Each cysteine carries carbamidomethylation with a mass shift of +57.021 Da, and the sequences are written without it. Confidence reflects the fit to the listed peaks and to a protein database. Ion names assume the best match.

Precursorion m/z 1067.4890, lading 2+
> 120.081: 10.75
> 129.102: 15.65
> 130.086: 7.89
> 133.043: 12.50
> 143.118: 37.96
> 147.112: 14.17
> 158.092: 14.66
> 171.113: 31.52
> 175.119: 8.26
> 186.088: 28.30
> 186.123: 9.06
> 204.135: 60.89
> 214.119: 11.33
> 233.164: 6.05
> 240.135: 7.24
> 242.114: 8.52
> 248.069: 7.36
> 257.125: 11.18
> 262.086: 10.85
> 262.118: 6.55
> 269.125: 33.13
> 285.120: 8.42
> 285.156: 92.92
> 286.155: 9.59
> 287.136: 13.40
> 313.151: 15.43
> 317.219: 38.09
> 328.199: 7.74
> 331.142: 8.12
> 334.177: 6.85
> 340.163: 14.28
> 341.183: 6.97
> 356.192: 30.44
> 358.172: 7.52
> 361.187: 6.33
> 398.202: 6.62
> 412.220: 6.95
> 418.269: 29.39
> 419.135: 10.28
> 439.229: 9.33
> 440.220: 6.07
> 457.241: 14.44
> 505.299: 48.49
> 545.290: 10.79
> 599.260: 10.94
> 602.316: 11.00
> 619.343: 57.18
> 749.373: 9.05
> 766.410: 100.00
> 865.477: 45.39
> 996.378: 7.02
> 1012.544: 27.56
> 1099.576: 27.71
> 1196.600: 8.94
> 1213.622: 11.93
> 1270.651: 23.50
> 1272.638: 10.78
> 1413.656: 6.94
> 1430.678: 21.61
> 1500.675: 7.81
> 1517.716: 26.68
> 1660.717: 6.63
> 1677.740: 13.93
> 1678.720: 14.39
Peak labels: 147.112 (y1 +K); 204.135 (y2 +G); 317.219 (y3 +L); 418.269 (y4 +T); 505.299 (y5 +S); 619.343 (y6 +N); 766.410 (y7 +F); 865.477 (y8 +V); 1012.544 (y9 +F); 1099.576 (y10 +S); 1213.622 (y11 +N); 1270.651 (y12 +G); 1430.678 (y13 +C); 1517.716 (y14 +S); 1677.740 (y15 +C); 171.113 (b2 +AV); 285.156 (b3 +N); 356.192 (b4 +A); 457.241 (b5 +T); 129.102 (y1-H2O); 130.086 (y1-NH3); 186.123 (y2-H2O); 602.316 (y6-NH3); 1196.600 (y11-NH3); 1413.656 (y13-NH3); 1500.675 (y14-NH3); 1660.717 (y15-NH3); 439.229 (b5-H2O); 599.260 (b6-H2O); 143.118 (a2); 328.199 (a4); 158.092 (NA-CO internal); 186.088 (NA internal); 214.119 (VN internal); 248.069 (CS internal); 262.086 (TC internal); 262.118 (FN internal); 269.125 (NAT-H2O internal); 287.136 (NAT internal); 334.177 (SFV internal); 361.187 (VFN internal); 419.135 (SCGN internal); 120.081 (F immonium); 133.043 (C(cam) immonium)
Peptide matches:
* AVNATCSCGNSFVFNSTLGK (confidence 99%)
Modifications: only the fixed ones
Formula: C89H140N26O31S2
Calculated mass: 2132.9619 Da
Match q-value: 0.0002
Organism: Vibrio cholerae

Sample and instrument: The origin of the sample is Vibrio cholerae O1 biovar El Tor str. N16961. Sample conditions: strain: N16961; material: membrane fraction; fraction: gel band 10. Digestion protease: trypsin. For these measurements the instrument was Orbitrap Fusion Lumos.